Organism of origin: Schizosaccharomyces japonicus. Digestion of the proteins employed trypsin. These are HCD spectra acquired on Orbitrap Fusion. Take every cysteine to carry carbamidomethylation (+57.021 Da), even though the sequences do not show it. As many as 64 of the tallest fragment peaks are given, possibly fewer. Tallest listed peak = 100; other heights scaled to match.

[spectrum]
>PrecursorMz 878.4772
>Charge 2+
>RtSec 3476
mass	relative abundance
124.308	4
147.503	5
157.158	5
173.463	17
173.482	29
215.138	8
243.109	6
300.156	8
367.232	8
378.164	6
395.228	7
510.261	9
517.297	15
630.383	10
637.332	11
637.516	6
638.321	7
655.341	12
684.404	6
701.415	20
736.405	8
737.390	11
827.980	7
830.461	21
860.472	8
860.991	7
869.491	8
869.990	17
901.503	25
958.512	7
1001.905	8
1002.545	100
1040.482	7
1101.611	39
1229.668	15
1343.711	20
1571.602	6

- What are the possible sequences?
  ELGLNQVTAEAIEQLK
Confidence: near certain

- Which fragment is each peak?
    215.138 a2+
  243.109 NQ internal
  300.156 b3+
  395.228 b4-H2O+
  510.261 b5-NH3+
  517.297 y4+
  630.383 y5+
  637.332 b6-H2O+
  638.321 b6-NH3+
  655.341 b6+
  701.415 y6+
  736.405 b7-H2O+
  737.390 b7-NH3+
  830.461 y7+
  901.503 y8+
  1002.545 y9+
  1101.611 y10+
  1229.668 y11+
  1343.711 y12+

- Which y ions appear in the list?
  y4, y5, y6, y7, y8, y9, y10, y11 and y12.